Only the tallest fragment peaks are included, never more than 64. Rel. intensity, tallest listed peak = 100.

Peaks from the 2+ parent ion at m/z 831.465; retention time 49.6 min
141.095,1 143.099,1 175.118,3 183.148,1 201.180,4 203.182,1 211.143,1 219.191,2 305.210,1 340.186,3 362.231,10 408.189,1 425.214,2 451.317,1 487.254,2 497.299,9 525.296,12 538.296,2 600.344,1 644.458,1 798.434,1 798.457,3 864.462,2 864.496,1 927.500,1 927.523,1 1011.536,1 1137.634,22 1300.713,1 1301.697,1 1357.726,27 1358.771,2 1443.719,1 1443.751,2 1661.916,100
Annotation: y1 = 175.12 | y3 = 425.21 | y4 = 538.30 | y6 = 798.46 | y7 = 927.50 | y9 = 1137.63 | y10 = 1300.71 | b1 = 362.23 | b2 = 525.30 | b5 = 864.46 | b6 = 1011.54 | y3-17 = 408.19 | a2 = 497.30 | precursor = 1661.92 | int PIE = 340.19 | int PIEF = 487.25 | tag ion = 305.21
Possible sequences: {"[+304.2054]-GYPIEFLISYR": "99%"}
Backbone bonds with an ion: 8 of 10 | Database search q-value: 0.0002 | Organism: Arachis hypogaea | Order not shown by the fragments: P3-I4, S9-Y10

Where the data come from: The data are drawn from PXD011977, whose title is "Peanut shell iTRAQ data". Organism(s): Arachis hypogaea. Conditions of this sample: run type: fraction series; material: shell; extract: high-pH reversed-phase peptide fraction; itraq channels: mixed treatment conditions. The peptides come from proteins digested with trypsin. The measurements were made on TripleTOF 5600.